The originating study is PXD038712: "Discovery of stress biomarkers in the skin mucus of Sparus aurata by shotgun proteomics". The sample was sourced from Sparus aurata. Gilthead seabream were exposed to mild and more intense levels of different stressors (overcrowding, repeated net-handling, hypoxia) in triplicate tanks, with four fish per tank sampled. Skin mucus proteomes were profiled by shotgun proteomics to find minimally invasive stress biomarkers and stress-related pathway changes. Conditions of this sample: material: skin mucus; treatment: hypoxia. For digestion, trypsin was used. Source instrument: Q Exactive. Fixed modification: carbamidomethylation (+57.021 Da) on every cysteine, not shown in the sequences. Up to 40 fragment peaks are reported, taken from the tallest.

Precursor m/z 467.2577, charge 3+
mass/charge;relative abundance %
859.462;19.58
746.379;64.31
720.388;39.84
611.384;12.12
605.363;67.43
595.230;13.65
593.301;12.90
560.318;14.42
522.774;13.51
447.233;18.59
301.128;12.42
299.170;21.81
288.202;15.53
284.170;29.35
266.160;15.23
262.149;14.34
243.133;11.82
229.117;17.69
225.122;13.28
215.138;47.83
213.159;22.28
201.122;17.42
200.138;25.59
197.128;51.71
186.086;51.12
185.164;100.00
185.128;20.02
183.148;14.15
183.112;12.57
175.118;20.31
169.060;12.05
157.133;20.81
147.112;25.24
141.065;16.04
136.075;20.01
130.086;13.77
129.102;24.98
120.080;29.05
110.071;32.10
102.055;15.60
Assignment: ELIANLGEIYHK
Assignment confidence: very strong
Lower-ranked matches: -
Modified residues: none
Formula: C64H102N16O19
Calculated mass: 1398.7507 Da
Intensity explained: 39%
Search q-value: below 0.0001
Organism: Sparus aurata
Neutral mass: 1398.751 Da
Residues whose order the peaks leave open: E1-L2, A4-N5, G7-E8
Annotated peaks:
a1: 102.055
Imm-H: 110.071
y1-H2O: 129.102
y1-NH3: 130.086
Imm-Y: 136.075
y1: 147.112
a2: 215.138
b2-H2O: 225.122
b2: 243.133
y2-H2O: 266.160
y2: 284.170
int. IAN: 299.170
y3: 447.233
y9^2: 522.774
y4: 560.318
y6: 746.379
y7: 859.462